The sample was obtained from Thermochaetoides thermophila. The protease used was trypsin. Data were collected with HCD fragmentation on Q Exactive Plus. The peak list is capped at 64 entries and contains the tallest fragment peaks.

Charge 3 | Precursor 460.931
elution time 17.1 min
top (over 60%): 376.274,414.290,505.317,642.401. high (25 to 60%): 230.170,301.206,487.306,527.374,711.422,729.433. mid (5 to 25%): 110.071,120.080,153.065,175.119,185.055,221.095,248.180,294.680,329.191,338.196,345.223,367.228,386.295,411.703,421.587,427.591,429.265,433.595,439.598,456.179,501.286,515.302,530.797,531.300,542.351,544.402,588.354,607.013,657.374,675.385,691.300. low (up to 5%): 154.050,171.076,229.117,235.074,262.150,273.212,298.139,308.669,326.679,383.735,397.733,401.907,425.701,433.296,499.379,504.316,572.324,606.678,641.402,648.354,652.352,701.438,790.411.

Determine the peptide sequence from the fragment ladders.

The precursor is at m/z 460.931, its charge is 3+, and its neutral mass is 1379.771 Da.

y ions in order from the C-terminus, measured from water plus a proton (19.018):
y1 376.274: +357.256 = K(+229.16)
y2 505.317: +129.043 = E
y3 652.352: +147.035 = M(+15.99)
MH+ - last y ion: 728.43 = an unassigned stretch

Series: b; read from: N-terminus; start: a proton (1.007):
b1 301.206: +300.199 = A with the terminal +229.16
b2 414.290: +113.084 = L/I
b3 527.374: +113.084 = L/I
b4 642.401: +115.027 = D
b5 729.433: +87.032 = S
Difference between MH+ less water and the last b ion: 633.33 = an unassigned stretch

For the matched peptide, (+229.16)-AILDSM(+15.99)EK(+229.16), the calculated mass is 1379.774 Da. Note that the steps do not separate L from I.

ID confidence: 99%
Annotated peaks: internal LD = 229.117 | intact tag = 230.170 | internal SM(+15.99) = 235.074 | a1 = 273.212 | y3-CH4SO 2+ = 294.680 | b1 = 301.206 | y3 2+ = 326.679 | y1 = 376.274 | a2 = 386.295 | b2 = 414.290 | prec-CH4SO 3+ = 439.598 | y2-H2O = 487.306 | a3 = 499.379 | y2 = 505.317 | b3 = 527.374 | y3-CH4SO = 588.354 | b4 = 642.401 | y3 = 652.352 | y4-CH4SO = 675.385 | a5 = 701.438 | b5-H2O = 711.422 | b5 = 729.433 | y5-CH4SO = 790.411